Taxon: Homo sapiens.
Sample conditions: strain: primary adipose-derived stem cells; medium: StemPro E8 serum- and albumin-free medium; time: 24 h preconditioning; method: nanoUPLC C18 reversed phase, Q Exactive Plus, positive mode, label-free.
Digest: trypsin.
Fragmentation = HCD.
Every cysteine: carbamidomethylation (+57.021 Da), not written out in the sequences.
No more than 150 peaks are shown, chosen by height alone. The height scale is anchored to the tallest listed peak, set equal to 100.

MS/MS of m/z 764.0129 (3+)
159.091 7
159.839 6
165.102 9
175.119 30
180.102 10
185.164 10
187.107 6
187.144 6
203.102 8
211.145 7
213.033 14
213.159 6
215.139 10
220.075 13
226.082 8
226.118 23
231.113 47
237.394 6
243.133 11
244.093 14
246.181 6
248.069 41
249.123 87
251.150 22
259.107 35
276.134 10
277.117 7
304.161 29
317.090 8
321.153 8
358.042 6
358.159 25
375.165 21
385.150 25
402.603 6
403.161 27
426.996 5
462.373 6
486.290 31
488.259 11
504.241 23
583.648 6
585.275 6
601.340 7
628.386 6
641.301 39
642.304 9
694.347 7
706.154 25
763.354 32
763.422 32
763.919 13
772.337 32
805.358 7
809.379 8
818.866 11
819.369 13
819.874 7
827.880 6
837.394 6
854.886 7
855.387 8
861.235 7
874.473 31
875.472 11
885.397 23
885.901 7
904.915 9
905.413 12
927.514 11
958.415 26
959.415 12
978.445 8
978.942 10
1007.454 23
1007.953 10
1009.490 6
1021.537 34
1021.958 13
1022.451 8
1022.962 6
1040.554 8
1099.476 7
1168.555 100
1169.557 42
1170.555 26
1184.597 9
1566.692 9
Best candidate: EFGSVDDENKPIWMHAEER via the M+1 peak
Confidence: 0.90
Molecular formula: C99H145N27O34S
Monoisotopic mass: 2288.0168 Da
Share of listed intensity explained: 45%
From protein: Kinesin light chain 1 (KLC1, Q07866)
Taxon: Homo sapiens
Fragment annotation:
175.119 y1 +R
304.161 y2 +E
504.241 y4 +AE
641.301 y5 +H
321.153 y5 2+
772.337 y6 +M
958.415 y7 +W
1168.555 y9 +PI
827.880 y13 2+
885.397 y14 2+ +D
978.445 y16 2+ +SV
277.117 b2 +EF
819.369 y13-NH3 2+
259.107 b2-H2O
403.161 b4-H2O
249.123 a2
187.107 internal-SV
211.145 internal-PI
226.082 internal-EN-H2O
244.093 internal-EN
159.091 Imm-W
642.304 y5 isotope
819.874 y13-NH3 2+ isotope
885.901 y14 2+ isotope
959.415 y7 isotope
978.942 y16 2+ isotope
1169.557 y9 isotope
1170.555 y9 2nd isotope